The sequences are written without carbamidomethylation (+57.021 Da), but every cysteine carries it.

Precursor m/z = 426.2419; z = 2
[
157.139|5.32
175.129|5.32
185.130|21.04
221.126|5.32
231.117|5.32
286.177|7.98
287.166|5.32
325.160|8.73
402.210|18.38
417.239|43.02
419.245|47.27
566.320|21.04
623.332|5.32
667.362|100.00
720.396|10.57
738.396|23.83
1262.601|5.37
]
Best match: LATFPFR
How sure: more likely than not, 80%
Explained peaks: 667.36 y5 | 419.25 y3 | 417.24 prec-H2O++ | 738.40 y6 | 185.13 b2 | 566.32 y4 | 402.21 y3-NH3 | 720.40 y6-H2O | 286.18 b3

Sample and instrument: The sample comes from Mus musculus. Conditions of this sample: material: liver. Digested with trypsin. The instrument was TripleTOF 5600.